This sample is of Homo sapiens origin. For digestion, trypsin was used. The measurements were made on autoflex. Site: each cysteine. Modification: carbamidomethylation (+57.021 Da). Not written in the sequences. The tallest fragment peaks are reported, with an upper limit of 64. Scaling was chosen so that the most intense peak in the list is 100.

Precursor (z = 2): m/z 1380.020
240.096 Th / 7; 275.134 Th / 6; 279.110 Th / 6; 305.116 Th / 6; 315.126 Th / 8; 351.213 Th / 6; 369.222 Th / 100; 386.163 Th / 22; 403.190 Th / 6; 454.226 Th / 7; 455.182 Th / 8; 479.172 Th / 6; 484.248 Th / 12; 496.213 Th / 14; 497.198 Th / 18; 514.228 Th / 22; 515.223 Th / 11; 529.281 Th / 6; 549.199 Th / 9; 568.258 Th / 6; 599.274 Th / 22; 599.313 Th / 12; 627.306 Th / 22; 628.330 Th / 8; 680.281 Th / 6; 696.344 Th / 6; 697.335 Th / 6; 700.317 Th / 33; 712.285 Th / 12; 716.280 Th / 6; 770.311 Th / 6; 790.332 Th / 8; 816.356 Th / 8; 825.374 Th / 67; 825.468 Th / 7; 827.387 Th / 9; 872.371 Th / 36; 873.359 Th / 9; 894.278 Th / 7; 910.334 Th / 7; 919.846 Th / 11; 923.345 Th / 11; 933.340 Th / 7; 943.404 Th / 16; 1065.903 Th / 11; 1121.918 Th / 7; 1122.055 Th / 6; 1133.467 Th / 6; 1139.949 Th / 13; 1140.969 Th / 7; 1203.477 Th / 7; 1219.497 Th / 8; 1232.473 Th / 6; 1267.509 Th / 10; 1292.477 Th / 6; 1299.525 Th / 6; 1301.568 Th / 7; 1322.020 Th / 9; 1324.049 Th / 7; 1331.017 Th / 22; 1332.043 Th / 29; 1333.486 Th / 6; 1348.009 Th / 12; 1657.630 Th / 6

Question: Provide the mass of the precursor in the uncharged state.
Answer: It comes to 2758.025 Da, via (m/z − 1.00728) × 2.

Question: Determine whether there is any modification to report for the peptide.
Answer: Yes, it is modified: phosphorylation on S7, oxidation on M12 and oxidation on M14.

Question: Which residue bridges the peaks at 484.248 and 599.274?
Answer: A residue mass of 115.027, that of aspartate (D), matches the observed gap of 115.026.

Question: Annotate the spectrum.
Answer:
240.10	b3-H2O
315.13	internal GEQ
351.21	y3-H2O
369.22	y3
386.16	b4
484.25	y4
496.21	b5-H2O
497.20	b5-NH3
599.27	y5
599.31	a6
627.31	b6
700.32	y6
825.37	b8-H3PO4
872.37	y8
910.33	y16-NH3++
923.35	b8
943.40	y9
1331.02	p-H3PO4++
1348.01	p-CH4SO++

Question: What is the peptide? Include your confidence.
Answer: AGEQQLS[Phospho]EPEDM[Oxidation]EM[Oxidation]EAGDTDDPPR, 99%

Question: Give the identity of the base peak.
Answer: m/z 369.222 is labelled y3, which refers to the last 3 residues (PPR), charge 1+.